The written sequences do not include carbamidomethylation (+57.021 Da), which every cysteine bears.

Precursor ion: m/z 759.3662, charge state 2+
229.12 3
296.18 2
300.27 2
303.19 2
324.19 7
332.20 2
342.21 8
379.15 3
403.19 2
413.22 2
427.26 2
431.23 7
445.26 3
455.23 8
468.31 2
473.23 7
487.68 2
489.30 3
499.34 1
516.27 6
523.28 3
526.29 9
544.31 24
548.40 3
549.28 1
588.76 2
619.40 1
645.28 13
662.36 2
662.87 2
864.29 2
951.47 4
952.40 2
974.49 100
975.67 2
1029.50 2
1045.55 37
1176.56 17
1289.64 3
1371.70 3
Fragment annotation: 303.19: y(3), 489.30: y(5), 974.49: y(9), 1045.55: y(10), 523.28: y(10) 2+, 1176.56: y(11), 588.76: y(11) 2+, 1289.64: y(12), 645.28: y(12) 2+, 229.12: b(2), 342.21: b(3), 473.23: b(4), 544.31: b(5), 1029.50: b(9), 324.19: b(3)-H2O, 455.23: b(4)-H2O, 526.29: b(5)-H2O, 445.26: a(4), 516.27: a(5), 975.67: y(9) M+1
Call: EVIMAPDCIGEGVK
Certainty: confident, 99%
Also possible: nothing close
Mods: only the fixed ones
Chemical formula: C64H108N16O22S2
Mass error: -5.7 ppm
Matched intensity: 85%
Bond coverage: 6 of 13
Protein's organism: Prymnesium parvum
Measured neutral mass: 1516.718 Da

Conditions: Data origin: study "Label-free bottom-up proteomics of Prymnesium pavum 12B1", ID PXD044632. The material is from Prymnesium parvum. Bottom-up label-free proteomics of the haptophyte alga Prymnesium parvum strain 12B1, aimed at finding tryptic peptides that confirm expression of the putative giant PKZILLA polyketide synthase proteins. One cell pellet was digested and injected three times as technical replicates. Conditions of this sample: strain: 12B1; material: lyophilized cell pellet; extract: tryptic peptides (urea/SDS lysate). The protein sample was treated with trypsin for digestion. Spectra from Orbitrap Fusion, fragmentation method CID. Low-resolution MS/MS; allow 0.5 m/z on fragment masses.